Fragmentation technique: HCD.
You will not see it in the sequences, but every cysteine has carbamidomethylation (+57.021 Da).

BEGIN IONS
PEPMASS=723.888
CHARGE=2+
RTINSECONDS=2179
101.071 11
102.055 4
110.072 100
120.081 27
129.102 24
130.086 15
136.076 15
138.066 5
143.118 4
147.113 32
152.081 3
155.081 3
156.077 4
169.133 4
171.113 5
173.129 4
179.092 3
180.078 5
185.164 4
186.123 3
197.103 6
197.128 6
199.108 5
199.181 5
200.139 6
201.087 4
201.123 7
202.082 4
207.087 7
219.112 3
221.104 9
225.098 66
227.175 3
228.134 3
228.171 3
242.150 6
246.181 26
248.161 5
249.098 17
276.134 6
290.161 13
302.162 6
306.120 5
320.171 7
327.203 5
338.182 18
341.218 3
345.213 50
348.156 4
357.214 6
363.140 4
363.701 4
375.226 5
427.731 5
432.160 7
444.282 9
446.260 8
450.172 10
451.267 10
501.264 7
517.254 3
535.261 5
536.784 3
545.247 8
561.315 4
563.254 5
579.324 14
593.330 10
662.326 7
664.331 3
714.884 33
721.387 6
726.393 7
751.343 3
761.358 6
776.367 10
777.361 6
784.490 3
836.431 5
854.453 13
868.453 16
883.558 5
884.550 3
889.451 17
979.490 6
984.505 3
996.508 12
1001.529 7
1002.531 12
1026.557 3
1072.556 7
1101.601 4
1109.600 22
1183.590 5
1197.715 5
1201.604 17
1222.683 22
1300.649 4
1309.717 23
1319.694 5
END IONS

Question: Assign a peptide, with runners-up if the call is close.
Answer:
- HSILQFQFAEVK 0.99

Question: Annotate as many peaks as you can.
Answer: 101.071 (Q immonium) | 102.055 (E immonium) | 110.072 (H immonium) | 120.081 (F immonium) | 129.102 (y1-H2O+) | 130.086 (y1-NH3+) | 147.113 (y1+) | 173.129 (internal SI-CO) | 197.103 (a2+) | 199.181 (internal IL-CO) | 201.087 (internal AE) | 201.123 (internal SI) | 207.087 (b2-H2O+) | 219.112 (internal FA) | 225.098 (b2+) | 227.175 (internal IL) | 228.171 (y2-H2O+) | 242.150 (internal LQ) | 246.181 (y2+) | 276.134 (internal QF) | 320.171 (b3-H2O+) | 338.182 (b3+) | 348.156 (internal FAE) | 357.214 (y3-H2O+) | 363.701 (b6++) | 375.226 (y3+) | 427.731 (b7++) | 446.260 (y4+) | 451.267 (b4+) | 501.264 (b8++) | 536.784 (b9++) | 561.315 (b5-H2O+) | 579.324 (b5+) | 593.330 (y5+) | 714.884 (precursor-H2O++) | 721.387 (y6+) | 726.393 (b6+) | 854.453 (b7+) | 868.453 (y7+) | 979.490 (y8-NH3+) | 996.508 (y8+) | 1001.529 (b8+) | 1072.556 (b9+) | 1109.600 (y9+) | 1183.590 (b10-H2O+) | 1201.604 (b10+) | 1222.683 (y10+) | 1309.717 (y11+)

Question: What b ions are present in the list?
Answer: b2, b3, b4, b5, b6, b7, b8, b9 and b10.

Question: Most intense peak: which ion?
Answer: Ion H immonium is the peak at m/z 110.072: the immonium ion of histidine.

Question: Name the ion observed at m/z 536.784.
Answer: m/z 536.784: b9++, the first 9 residues (HSILQFQFA), charge 2+.